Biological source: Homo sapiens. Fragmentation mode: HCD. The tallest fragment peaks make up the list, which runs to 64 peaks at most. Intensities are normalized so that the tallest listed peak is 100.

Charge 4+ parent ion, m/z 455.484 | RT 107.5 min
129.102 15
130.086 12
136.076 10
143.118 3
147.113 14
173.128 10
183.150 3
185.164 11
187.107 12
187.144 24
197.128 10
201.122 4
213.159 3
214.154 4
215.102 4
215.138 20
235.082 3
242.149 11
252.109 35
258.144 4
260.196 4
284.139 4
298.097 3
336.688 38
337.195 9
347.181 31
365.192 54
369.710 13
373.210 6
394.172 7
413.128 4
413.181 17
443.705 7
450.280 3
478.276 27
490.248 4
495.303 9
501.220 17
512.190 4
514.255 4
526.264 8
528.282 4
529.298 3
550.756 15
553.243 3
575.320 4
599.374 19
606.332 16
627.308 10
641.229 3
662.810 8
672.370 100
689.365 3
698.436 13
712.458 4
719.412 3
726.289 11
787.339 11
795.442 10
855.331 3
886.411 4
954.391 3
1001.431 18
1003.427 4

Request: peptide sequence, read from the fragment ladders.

The 4+ precursor ion, m/z 455.484, has neutral mass 1817.907 Da.

For the y series, read from the C-terminus and start from water plus a proton (19.018):
y1 147.113: +128.095 = K
y(n) 490.248: +343.135 = an unresolved gap
y(n) 627.308: +137.060 = H
y(n) 787.339: +160.031 = C(+57.02)
y(n) 886.411: +99.072 = V
y(n) 1001.431: +115.020 = D
What is left from the last y ion to MH+: 817.48 = an unresolved gap

Reading from the N-terminal end, the b series starts at a proton (1.007):
b2 252.109: +251.102 = tentatively H + N, order unknown
b3 365.192: +113.083 = L/I
b4 478.276: +113.084 = L/I
b5 606.332: +128.056 = Q
b6 719.412: +113.080 = L/I

From b 719.412, y 1001.431 and the neutral mass: 99.08 = V

Putting the steps together: {251.102}LLQLVDVC[+57.0215]H{343.135}K. This is not a full sequence. Each L may be isoleucine.

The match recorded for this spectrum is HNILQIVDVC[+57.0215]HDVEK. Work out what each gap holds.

- HN: calculated 251.102, observed 251.102
- DVE: calculated 343.138, observed 343.135
Peptide mass: 1817.909 Da (calculated).

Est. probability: 99%
Ions assigned: 129.102 y1-18; 130.086 y1-17; 147.113 y1; 185.164 int IV-28; 187.107 int VD-28; 213.159 int IV; 214.154 int LQ-28; 215.102 int VD; 235.082 b2-17; 242.149 int LQ; 252.109 b2; 258.144 y2-18; 298.097 int C[+57.0215]H; 337.195 a3; 347.181 b3-18; 365.192 b3; 394.172 y6^2+; 443.705 y7^2+; 450.280 a4; 478.276 b4; 490.248 y4; 501.220 y8^2+; 512.190 int DVC[+57.0215]H; 550.756 y9^2+; 606.332 b5; 627.308 y5; 662.810 y11-17^2+; 719.412 b6; 787.339 y6; 886.411 y7; 1001.431 y8